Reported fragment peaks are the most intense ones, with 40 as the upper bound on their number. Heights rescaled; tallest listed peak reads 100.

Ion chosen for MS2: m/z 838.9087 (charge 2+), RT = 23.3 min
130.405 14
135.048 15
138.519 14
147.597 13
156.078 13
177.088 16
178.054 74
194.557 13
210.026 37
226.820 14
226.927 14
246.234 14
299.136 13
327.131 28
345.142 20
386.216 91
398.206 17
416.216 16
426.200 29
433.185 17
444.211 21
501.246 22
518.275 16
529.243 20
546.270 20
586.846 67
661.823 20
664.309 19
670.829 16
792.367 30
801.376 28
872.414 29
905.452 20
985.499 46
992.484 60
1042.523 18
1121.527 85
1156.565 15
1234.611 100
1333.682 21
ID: ERTDALDALGNTTAATG (confidence 90%)
Elemental formula: C67H113N21O29
Precursor mass error: +0.9 ppm
Share of listed intensity explained: 15%
Cleavages seen: 6 of 16
From protein: Putative K(+)-stimulated pyrophosphate-energized sodium pump (ppa, Q1PZR6)
Protein positions: 531-547
Organism: Kuenenia stuttgartiensis
Specificity: one end was not made by the enzyme
Order taken from the database: E1-D7, T12-A15, T16-G17
Marked peaks:
130.405 14 none
135.048 15 none
138.519 14 none
147.597 13 none
156.078 13 none
177.088 16 y2
178.054 74 none
194.557 13 none
210.026 37 none
226.820 14 none
226.927 14 none
246.234 14 none
299.136 13 none
327.131 28 none
345.142 20 none
386.216 91 none
398.206 17 none
416.216 16 none
426.200 29 none
433.185 17 none
444.211 21 none
501.246 22 none
518.275 16 none
529.243 20 none
546.270 20 none
586.846 67 none
661.823 20 none
664.309 19 none
670.829 16 b13-H2O 2+
792.367 30 none
801.376 28 b7
872.414 29 b8
905.452 20 none
985.499 46 b9
992.484 60 none
1042.523 18 b10
1121.527 85 none
1156.565 15 b11
1234.611 100 none
1333.682 21 none

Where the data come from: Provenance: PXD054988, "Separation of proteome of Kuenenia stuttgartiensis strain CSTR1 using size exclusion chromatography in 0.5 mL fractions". Source species: Candidatus Kuenenia stuttgartensis. Sample conditions: run type: fraction series; strain: CSTR1; material: cell extract; extract: size exclusion fraction F4 (0.5 mL); fraction: F4. Cleavage enzyme: trypsin. The mass spectrometer used was Orbitrap Fusion, with HCD as the fragmentation method.